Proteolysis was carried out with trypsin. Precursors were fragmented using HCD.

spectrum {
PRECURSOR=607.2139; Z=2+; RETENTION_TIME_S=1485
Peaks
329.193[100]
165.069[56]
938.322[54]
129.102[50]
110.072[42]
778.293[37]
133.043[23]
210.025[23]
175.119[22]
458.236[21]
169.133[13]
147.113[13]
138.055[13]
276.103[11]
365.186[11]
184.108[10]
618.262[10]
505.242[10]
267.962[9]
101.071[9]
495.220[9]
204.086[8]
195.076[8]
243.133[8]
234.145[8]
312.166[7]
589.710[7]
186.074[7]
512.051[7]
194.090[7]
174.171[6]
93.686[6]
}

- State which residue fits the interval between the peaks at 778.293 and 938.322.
  Taking the difference yields 160.029, in agreement with cysteine (C) with carbamidomethylation, residue mass 160.031.

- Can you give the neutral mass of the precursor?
  The calculation (m/z − 1.00728) × 2 returns 1212.413 Da.

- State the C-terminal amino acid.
  Arginine (R)

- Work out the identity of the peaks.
  y1 = 175.119, y3 = 329.193, y4 = 458.236, y5 = 618.262, y6 = 778.293, y7 = 938.322, b2 = 276.103, y3-NH3 = 312.166, Q immonium = 101.071, C(cam) immonium = 133.043

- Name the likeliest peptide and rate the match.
  M(ox)QC(cam)C(cam)C(cam)EPGR (99%)

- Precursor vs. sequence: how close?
  The mass error is -1.0 ppm, as the calculated m/z is 607.2145.

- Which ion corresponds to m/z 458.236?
  Peak at m/z 458.236, assigned y4: the last 4 residues (EPGR), charge 1+.

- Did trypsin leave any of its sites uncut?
  The peptide contains none.